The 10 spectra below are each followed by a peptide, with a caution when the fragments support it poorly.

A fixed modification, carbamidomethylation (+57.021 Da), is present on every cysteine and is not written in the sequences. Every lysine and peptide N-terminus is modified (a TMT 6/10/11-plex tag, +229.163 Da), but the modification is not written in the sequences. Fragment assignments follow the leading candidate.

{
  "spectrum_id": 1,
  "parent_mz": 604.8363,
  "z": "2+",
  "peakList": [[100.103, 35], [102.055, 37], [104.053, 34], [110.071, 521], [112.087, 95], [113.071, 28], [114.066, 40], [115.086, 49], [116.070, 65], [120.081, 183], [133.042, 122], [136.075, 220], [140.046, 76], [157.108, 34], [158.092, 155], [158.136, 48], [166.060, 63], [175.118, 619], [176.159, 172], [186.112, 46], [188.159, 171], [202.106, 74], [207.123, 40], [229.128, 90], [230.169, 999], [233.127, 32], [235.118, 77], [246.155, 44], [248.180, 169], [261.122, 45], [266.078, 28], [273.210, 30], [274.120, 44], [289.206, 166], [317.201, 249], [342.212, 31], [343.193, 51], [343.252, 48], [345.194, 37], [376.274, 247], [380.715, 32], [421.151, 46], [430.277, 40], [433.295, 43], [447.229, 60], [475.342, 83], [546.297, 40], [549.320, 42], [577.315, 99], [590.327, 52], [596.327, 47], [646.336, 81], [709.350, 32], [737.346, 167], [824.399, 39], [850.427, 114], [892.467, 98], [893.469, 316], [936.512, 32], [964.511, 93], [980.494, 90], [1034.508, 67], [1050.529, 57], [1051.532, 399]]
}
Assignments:
ion	m/z
y(1) +R	175.118
y(2) +A	246.155
y(7)	892.467
b(1) +S	317.201
b(3) +PY	577.315
b(4) +C	737.346
b(5) +L	850.427
y(1)-H2O	157.108
y(1)-NH3	158.092
y(2)-NH3	229.128
y(3)-NH3	342.212
a(1)	289.206
a(3)	549.320
a(4)	709.350
PYC internal	421.151
imm. R-NH3	112.087
imm. C(cam)	133.042
imm. Y	136.075
intact tag	230.169
Possible sequences:
1. SPYCLLAR (probable, 85%)
Molecular formula: C51[13C]4H90N13[15N]O14S; Precursor mass error: -0.5 ppm; Bonds covered: 6 of 7; Protein match: 2-hydroxyacyl-CoA lyase 2 (NEMVEDRAFT_v1g168076, A7S9N4)

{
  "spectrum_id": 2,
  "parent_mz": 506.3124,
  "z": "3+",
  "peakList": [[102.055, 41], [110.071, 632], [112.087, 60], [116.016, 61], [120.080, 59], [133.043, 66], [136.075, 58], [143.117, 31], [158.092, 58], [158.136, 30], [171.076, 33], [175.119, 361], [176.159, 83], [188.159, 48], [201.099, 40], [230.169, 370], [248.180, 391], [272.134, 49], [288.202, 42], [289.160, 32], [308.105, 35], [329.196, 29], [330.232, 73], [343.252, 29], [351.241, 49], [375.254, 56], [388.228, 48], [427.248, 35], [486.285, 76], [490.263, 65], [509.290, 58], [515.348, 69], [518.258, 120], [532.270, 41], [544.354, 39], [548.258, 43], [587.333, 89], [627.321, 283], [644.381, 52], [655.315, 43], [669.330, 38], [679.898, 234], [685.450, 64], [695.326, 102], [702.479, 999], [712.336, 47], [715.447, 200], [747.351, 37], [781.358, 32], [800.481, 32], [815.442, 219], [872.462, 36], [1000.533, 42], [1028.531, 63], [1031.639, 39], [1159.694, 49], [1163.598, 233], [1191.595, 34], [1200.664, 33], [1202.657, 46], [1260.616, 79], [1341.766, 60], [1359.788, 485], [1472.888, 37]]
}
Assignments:
ion	m/z
y(1) +R	175.119
y(4) +GLK	702.479
y(7) +TLD	1031.639
y(8) +Q	1159.694
b(2) +QQ	486.285
b(3) +T	587.333
b(5) +LD	815.442
b(6) +G	872.462
y(1)-NH3	158.092
y(2)-NH3	515.348
y(4)-NH3	685.450
y(5)-NH3	800.481
a(1)	330.232
imm. R-NH3	112.087
intact tag	230.169
Possible sequences:
1. QQTLDGLKR (probable, 90%)
Molecular formula: C60[13C]8H119N17[15N]2O19; Precursor mass error: +1.0 ppm; Bonds covered: 6 of 8; Protein match: calcium/calmodulin-dependent protein kinase (NEMVEDRAFT_v1g157808, A7RF52)

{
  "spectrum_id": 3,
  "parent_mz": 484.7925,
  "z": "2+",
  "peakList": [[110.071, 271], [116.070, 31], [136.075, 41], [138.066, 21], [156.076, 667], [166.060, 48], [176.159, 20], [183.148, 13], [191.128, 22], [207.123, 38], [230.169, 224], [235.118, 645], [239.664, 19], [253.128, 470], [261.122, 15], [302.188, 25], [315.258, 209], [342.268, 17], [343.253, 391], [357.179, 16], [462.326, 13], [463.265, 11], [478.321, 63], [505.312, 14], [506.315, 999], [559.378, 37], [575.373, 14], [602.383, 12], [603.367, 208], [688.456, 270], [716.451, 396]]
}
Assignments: -
Possible sequences: none found

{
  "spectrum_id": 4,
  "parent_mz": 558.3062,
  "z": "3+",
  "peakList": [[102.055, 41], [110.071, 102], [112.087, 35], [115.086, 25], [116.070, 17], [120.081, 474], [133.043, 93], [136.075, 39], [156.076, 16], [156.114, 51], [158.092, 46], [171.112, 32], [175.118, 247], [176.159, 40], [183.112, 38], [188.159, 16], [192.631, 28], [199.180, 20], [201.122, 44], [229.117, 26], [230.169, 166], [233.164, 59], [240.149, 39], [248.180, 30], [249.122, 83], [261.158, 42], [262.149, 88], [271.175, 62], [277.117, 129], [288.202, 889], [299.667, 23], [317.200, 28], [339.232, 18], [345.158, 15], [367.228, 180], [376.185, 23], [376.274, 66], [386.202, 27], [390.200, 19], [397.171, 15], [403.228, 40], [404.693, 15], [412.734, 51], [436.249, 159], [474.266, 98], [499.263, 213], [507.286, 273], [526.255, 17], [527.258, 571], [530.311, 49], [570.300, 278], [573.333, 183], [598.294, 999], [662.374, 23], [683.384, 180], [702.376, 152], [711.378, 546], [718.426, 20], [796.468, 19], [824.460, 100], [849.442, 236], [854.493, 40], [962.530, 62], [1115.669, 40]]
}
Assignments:
ion	m/z
y(1) +R	175.118
y(2) +L	288.202
y(3) +D	403.228
y(4) +A	474.266
y(5) +V	573.333
y(6) +E	702.376
y(7) +F	849.442
y(8) +L	962.530
b(1) +H	367.228
b(2) +C	527.258
b(3) +A	598.294
b(4) +L	711.378
b(5) +L	824.460
b(5)^2	412.734
y(1)-NH3	158.092
y(2)-NH3	271.175
y(3)-NH3	386.202
a(1)	339.232
a(2)	499.263
a(3)	570.300
a(4)	683.384
a(5)	796.468
VA internal	171.112
EV-CO internal	201.122
EV internal	229.117
LF-CO internal	233.164
FE-CO internal	249.122
LF internal	261.158
FE internal	277.117
CAL internal	345.158
FEV internal	376.185
LFE internal	390.200
imm. E	102.055
imm. H	110.071
imm. R-NH3	112.087
imm. F	120.081
imm. C(cam)	133.043
intact tag	230.169
Possible sequences:
1. HCALLFEVADLR (confident, 99%)
Molecular formula: C72[13C]4H122N19[15N]O20S; Precursor mass error: -0.1 ppm; Bonds covered: 11 of 11; Protein match: AAA+ ATPase domain-containing protein (NEMVEDRAFT_v1g245829, A7SK91)

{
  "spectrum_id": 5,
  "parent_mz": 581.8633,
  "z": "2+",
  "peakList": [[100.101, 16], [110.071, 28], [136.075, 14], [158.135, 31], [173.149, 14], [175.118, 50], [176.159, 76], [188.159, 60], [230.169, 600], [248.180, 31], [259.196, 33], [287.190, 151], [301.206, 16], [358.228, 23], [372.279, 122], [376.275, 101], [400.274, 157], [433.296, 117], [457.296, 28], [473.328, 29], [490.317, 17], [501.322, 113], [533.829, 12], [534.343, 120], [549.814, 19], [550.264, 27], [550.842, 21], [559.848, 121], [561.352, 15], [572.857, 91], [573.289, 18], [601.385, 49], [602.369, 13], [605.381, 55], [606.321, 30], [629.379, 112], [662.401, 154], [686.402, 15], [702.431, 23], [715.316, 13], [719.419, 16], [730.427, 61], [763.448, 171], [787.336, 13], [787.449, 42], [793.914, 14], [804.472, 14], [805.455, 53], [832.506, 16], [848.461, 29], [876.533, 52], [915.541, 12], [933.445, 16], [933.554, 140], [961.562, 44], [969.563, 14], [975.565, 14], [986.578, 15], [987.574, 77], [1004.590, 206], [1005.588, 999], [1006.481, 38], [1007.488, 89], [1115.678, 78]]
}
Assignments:
ion	m/z
y(1) +K	376.275
y(2) +G	433.296
y(3) +T	534.343
y(4) +A	605.381
y(5) +G	662.401
y(6) +T	763.448
y(7) +L	876.533
b(1) +G	287.190
b(2) +L	400.274
b(3) +T	501.322
b(5) +GA	629.379
b(6) +T	730.427
b(7) +G	787.449
a(1)	259.196
a(2)	372.279
a(3)	473.328
a(5)	601.385
a(6)	702.431
p-H2O^2	572.857
intact tag	230.169
Possible sequences:
1. GLTGATGK (confident, 98%)
Molecular formula: C45[13C]8H93N11[15N]2O15; Precursor mass error: -0.2 ppm; Bonds covered: 7 of 7; Protein match: Uncharacterized protein (NEMVEDRAFT_v1g140821, A7T0T5)

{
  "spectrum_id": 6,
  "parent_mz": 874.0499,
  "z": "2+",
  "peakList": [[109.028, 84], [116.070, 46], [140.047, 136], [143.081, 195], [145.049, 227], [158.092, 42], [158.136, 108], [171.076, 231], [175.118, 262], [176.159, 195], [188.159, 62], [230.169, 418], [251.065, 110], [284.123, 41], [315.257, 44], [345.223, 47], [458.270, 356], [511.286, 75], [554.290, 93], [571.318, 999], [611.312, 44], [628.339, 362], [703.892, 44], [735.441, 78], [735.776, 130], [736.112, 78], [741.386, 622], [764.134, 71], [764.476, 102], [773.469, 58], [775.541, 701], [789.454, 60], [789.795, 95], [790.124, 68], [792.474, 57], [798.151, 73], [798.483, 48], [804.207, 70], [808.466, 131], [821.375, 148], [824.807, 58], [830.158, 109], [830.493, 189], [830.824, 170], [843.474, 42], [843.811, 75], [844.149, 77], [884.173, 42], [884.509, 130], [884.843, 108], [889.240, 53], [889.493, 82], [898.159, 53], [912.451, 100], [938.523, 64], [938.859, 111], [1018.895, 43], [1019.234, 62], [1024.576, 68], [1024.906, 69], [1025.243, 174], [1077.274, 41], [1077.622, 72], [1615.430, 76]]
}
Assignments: -
Possible sequences: no peptide assigned

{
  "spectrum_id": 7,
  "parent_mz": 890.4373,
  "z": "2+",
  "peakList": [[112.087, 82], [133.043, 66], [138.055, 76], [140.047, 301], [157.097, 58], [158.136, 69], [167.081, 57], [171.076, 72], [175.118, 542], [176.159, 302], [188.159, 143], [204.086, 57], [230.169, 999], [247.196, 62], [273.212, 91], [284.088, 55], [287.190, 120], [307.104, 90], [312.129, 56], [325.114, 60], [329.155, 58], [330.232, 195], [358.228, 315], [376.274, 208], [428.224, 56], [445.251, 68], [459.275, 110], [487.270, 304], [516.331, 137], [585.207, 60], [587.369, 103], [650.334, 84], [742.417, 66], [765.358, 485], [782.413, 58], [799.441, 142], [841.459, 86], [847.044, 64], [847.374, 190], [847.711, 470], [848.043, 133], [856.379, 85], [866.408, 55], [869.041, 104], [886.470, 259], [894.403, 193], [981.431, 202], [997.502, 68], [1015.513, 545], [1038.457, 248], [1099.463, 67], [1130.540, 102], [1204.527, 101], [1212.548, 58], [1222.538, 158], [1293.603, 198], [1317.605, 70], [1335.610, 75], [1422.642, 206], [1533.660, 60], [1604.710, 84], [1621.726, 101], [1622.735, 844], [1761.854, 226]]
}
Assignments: -
Possible sequences: no confident match

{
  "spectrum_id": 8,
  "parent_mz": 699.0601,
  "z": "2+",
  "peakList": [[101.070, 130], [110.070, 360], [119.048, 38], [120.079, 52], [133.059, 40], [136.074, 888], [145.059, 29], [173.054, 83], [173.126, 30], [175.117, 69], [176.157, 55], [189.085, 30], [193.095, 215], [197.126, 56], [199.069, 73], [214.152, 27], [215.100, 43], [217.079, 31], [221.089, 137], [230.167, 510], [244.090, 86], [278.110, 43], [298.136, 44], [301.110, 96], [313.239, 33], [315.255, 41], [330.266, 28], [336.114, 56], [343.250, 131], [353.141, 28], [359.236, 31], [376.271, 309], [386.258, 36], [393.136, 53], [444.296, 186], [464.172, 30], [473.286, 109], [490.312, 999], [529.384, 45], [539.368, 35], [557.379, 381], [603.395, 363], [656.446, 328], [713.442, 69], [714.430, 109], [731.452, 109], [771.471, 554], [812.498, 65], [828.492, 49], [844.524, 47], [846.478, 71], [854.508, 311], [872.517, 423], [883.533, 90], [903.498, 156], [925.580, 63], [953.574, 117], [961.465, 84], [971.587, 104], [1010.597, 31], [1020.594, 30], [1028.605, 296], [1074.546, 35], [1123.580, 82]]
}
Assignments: -
Possible sequences: no peptide assigned

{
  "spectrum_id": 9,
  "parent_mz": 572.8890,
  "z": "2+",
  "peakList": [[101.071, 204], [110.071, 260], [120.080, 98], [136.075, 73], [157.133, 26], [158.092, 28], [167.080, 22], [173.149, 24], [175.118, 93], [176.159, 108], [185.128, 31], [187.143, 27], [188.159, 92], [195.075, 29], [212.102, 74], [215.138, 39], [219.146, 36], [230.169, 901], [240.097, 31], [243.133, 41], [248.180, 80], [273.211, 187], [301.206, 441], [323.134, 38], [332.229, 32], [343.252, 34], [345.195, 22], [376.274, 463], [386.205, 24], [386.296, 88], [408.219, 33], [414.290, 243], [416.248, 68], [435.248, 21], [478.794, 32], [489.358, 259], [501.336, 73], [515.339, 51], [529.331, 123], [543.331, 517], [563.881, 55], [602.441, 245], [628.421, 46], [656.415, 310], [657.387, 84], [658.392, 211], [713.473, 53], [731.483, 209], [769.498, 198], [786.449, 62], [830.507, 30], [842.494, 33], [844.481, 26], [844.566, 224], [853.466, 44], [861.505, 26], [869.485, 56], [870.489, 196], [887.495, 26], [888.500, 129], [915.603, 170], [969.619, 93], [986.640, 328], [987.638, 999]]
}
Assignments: -
Possible sequences: no reliable match

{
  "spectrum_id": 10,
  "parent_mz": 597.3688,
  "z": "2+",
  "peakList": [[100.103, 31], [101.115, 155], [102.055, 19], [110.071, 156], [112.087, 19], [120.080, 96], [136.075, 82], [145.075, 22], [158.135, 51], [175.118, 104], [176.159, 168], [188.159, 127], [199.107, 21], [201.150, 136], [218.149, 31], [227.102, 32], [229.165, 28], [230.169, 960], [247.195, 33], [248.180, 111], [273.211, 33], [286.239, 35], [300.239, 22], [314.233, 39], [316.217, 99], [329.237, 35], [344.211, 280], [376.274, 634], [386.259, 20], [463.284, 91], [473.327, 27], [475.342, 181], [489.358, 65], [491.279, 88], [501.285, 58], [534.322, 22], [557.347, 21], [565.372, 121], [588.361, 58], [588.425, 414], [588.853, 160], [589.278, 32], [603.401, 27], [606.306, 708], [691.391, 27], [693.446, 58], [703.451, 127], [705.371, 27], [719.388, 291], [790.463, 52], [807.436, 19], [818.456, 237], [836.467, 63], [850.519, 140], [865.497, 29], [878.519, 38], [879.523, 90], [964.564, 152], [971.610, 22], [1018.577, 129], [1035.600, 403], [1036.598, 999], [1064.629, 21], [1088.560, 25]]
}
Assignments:
ion	m/z
y(1) +K	376.274
y(2) +L	489.358
y(4) +GF	693.446
y(6) +GD	865.497
b(1) +V	329.237
b(2) +G	386.259
b(3) +D	501.285
b(5) +GF	705.371
b(6) +L	818.456
y(5)-H2O	790.463
p-H2O^2	588.361
p-NH3^2	588.853
imm. F	120.080
intact tag	230.169
Possible sequences:
1. VGDGFLK (possible, 40%)

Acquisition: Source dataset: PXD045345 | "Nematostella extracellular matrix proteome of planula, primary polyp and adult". The biological source of the sample is Nematostella vectensis. The proteins were cleaved with trypsin. Acquisition instrument: Q Exactive.